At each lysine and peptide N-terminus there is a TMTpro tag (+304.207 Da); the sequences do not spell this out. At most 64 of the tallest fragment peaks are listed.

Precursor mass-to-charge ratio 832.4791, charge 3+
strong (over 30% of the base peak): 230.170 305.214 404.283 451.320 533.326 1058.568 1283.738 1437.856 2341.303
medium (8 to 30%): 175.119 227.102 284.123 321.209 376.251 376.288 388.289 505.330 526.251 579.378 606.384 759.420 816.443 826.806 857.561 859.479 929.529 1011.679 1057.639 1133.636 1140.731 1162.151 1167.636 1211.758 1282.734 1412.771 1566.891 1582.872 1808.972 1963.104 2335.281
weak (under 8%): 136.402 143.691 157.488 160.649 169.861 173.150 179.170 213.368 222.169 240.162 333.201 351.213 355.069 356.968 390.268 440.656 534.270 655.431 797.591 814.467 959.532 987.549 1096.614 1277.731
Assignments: {"y1+ +K": 451.320, "y2+ +Q": 579.378, "y3+ +K": 1011.679, "y4+ +E": 1140.731, "y5+ +A": 1211.758, "y5++": 606.384, "y7+ +PE": 1437.856, "y8+ +E": 1566.891, "y12+": 1963.104, "b1+ +V": 404.283, "b2+ +E": 533.326, "b4+ +PE": 759.420, "b5+ +G": 816.443, "b6+ +L": 929.529, "b7+ +E": 1058.568, "a1+": 376.288, "a2+": 505.330, "precursor-NH3+++": 826.806, "internal EP": 227.102, "internal PEG": 284.123, "internal PEGLE": 526.251, "internal PEAEK": 859.479, "internal PEAEKQ": 987.549, "tag ion": 305.214}
Sequence: VEPEGLEPEAEKQK (secure)
PTMs: only the fixed ones
Calculated monoisotopic mass: 2494.4101 Da
Precursor mass error: +2.2 ppm
Backbone bonds with an ion: 11 of 13
Source protein: Lon protease homolog, mitochondrial (Lonp1, Q8CGK3)
Neutral mass: 2494.415 Da
Cleavage: one end was not made by the enzyme
Order not shown by the fragments: P3-E4, P8-E9

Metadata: The sample was prepared from Mus musculus. Sample conditions: strain: C57BL/6J; genotype: wild type; mixed in run: ages 6, 15, 24 and 30 months. Proteolysis was carried out with trypsin. Tandem mass spectra were obtained on Orbitrap Fusion Lumos.